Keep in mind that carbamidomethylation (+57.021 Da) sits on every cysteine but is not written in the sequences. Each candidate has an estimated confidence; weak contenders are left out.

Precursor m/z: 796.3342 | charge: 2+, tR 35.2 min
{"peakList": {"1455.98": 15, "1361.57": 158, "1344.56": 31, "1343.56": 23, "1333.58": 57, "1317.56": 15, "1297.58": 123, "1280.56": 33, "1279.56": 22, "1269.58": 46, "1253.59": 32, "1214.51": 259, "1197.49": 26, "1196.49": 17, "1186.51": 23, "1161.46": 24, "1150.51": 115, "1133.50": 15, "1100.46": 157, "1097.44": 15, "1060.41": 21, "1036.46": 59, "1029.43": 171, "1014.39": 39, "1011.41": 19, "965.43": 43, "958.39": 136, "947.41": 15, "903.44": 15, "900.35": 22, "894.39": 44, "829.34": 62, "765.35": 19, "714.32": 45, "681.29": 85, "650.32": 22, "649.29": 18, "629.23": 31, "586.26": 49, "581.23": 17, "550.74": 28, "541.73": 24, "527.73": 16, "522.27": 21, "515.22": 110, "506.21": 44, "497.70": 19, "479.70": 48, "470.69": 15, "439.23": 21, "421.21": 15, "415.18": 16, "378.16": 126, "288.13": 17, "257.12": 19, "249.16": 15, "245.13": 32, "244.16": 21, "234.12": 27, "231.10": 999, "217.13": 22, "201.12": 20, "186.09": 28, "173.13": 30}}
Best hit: TVTHM[+15.9949]QDEAANFPD
Confidence in the match: 0.99
Chemical formula: C66H98N18O26S; Error: -5.1 ppm; Cleavages seen: 10 of 13; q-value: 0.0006; Precursor neutral mass: 1590.654 Da; Specificity: one end was not made by the enzyme; Order not shown by the fragments: T1-V2, T3-H4, P13-D14
Ion assignments:
173.13,a2
186.09,int(AN)
201.12,b2
217.13,int(FP-CO)
231.10,y2
245.13,int(FP)
257.12,int(AAN)
378.16,y3
415.18,b7++
421.21,b4-H2O
439.23,b4
470.69,b8-H2O++
479.70,b8++
506.21,b9-H2O++
515.22,b9++
522.27,b5-CH4SO
541.73,b10-H2O++
550.74,b10++
586.26,b5
650.32,b6-CH4SO
681.29,b12++
714.32,b6
765.35,b7-CH4SO
829.34,b7
894.39,b8-CH4SO
958.39,b8
965.43,b9-CH4SO
1011.41,b9-H2O
1029.43,b9
1036.46,b10-CH4SO
1100.46,b10
1150.51,b11-CH4SO
1186.51,a11
1196.49,b11-H2O
1197.49,b11-NH3
1214.51,b11
1297.58,b12-CH4SO
1333.58,a12
1343.56,b12-H2O
1344.56,b12-NH3
1361.57,b12

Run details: Proteins were proteolysed with trypsin. Instrument: Orbitrap Fusion Lumos; fragmentation: HCD.